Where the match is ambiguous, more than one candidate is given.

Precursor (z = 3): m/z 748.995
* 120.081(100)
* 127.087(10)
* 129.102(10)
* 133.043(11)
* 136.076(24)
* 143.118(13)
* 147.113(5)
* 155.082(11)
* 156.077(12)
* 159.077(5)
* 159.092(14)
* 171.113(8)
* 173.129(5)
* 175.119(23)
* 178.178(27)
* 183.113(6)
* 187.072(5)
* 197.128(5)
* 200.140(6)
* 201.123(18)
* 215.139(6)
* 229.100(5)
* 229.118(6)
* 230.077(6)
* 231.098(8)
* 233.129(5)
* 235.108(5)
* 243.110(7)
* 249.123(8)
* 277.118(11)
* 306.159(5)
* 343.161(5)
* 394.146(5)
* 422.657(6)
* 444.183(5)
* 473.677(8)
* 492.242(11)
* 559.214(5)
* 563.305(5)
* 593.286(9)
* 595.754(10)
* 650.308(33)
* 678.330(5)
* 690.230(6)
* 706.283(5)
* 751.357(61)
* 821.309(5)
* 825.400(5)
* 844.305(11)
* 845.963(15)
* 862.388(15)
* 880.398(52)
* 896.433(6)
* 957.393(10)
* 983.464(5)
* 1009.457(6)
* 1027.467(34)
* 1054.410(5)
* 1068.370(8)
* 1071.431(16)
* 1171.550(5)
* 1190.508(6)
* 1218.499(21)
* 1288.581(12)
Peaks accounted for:
y1 +R	175.12
y2 +M	306.16
y3 +W	492.24
y4 +T	593.29
y5 +G	650.31
y6 +T	751.36
y7 +E	880.40
y8 +F	1027.47
y11 +GGF	1288.58
b2 +GP	155.08
b7	844.31
b7++	422.66
b8 +I	957.39
b10 +GG	1071.43
b11 +F	1218.50
y7-H2O	862.39
y8-H2O	1009.46
b10-NH3	1054.41
a2	127.09
a11	1190.51
int. IG-CO	143.12
int. TG	159.08
int. IG	171.11
int. DI-CO	201.12
int. DI	229.12
int. ET	231.10
int. FE-CO	249.12
int. FE	277.12
int. DIGG	343.16
imm F	120.08
imm C(cam)	133.04
imm Y	136.08
imm W	159.09
Matches:
1. GPYC(+57.02)NHDIGGFFETGTWMR (confidence 0.99)
Elemental formula: C100H137N27O29S2
Theoretical neutral mass: 2243.9517 Da
Explained intensity: 73%
Species: Mus musculus
Order not shown by the fragments: G1-P2, Y3-D7

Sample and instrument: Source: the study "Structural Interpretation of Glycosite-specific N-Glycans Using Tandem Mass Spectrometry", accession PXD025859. Recorded for this sample: organism: Mus musculus; material: brain; treatment: sialidase. The proteins were cleaved with trypsin. Fragmentation by HCD; spectra measured on Orbitrap Fusion Lumos.